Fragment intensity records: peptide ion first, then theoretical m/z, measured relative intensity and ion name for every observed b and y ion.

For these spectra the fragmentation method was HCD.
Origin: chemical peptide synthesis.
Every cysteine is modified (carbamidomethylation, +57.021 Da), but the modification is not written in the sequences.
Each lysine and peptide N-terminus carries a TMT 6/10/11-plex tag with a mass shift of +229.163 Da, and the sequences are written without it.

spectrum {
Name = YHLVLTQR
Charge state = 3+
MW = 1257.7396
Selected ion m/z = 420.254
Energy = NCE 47
mass_to_charge:175.119; y:32; ann:y1
mass_to_charge:265.650; y:9; ann:b2(2+)
mass_to_charge:303.178; y:6; ann:y2
mass_to_charge:365.235; y:52; ann:y6(2+)
mass_to_charge:393.234; y:100; ann:b1
mass_to_charge:404.225; y:13; ann:y3
mass_to_charge:517.309; y:18; ann:y4
mass_to_charge:530.292; y:49; ann:b2
mass_to_charge:616.378; y:9; ann:y5
mass_to_charge:643.377; y:2; ann:b3
mass_to_charge:729.462; y:1; ann:y6
}

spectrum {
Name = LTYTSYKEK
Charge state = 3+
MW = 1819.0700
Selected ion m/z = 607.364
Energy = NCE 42
mass_to_charge:343.254; y:47; ann:b1
mass_to_charge:376.276; y:39; ann:y1
mass_to_charge:431.792; y:5; ann:y3(2+)
mass_to_charge:444.302; y:29; ann:b2
mass_to_charge:505.318; y:24; ann:y2
mass_to_charge:513.323; y:6; ann:y4(2+)
mass_to_charge:556.839; y:10; ann:y5(2+)
mass_to_charge:607.363; y:100; ann:y6(2+)
mass_to_charge:658.387; y:5; ann:b7(2+)
mass_to_charge:688.895; y:10; ann:y7(2+)
mass_to_charge:708.413; y:12; ann:b4
mass_to_charge:722.908; y:4; ann:b8(2+)
mass_to_charge:739.419; y:24; ann:y8(2+)
mass_to_charge:795.445; y:9; ann:b5
mass_to_charge:862.576; y:5; ann:y3
mass_to_charge:958.508; y:6; ann:b6
mass_to_charge:1025.640; y:3; ann:y4
mass_to_charge:1112.672; y:6; ann:y5
mass_to_charge:1213.719; y:5; ann:y6
mass_to_charge:1376.783; y:1; ann:y7
mass_to_charge:1477.830; y:1; ann:y8
}

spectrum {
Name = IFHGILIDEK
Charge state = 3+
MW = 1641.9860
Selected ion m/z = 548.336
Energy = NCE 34
mass_to_charge:314.194; y:27; ann:b3(2+)
mass_to_charge:342.705; y:100; ann:b4(2+)
mass_to_charge:343.254; y:2; ann:b1
mass_to_charge:376.276; y:8; ann:y1
mass_to_charge:399.247; y:38; ann:b5(2+)
mass_to_charge:455.789; y:14; ann:b6(2+)
mass_to_charge:490.323; y:5; ann:b2
mass_to_charge:505.318; y:10; ann:y2
mass_to_charge:569.845; y:2; ann:b8(2+)
mass_to_charge:620.345; y:16; ann:y3
mass_to_charge:627.382; y:2; ann:b3
mass_to_charge:684.403; y:6; ann:b4
mass_to_charge:733.429; y:11; ann:y4
mass_to_charge:797.487; y:2; ann:b5
mass_to_charge:846.513; y:7; ann:y5
}

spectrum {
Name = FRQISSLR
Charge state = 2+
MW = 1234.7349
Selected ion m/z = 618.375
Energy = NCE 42
mass_to_charge:175.119; y:100; ann:y1
mass_to_charge:288.203; y:6; ann:y2
mass_to_charge:375.235; y:3; ann:y3
mass_to_charge:377.239; y:5; ann:b1
mass_to_charge:431.261; y:5; ann:b5(2+)
mass_to_charge:462.267; y:6; ann:y4
mass_to_charge:474.777; y:7; ann:b6(2+)
mass_to_charge:533.340; y:10; ann:b2
mass_to_charge:575.351; y:5; ann:y5
mass_to_charge:703.410; y:9; ann:y6
mass_to_charge:948.546; y:4; ann:b6
}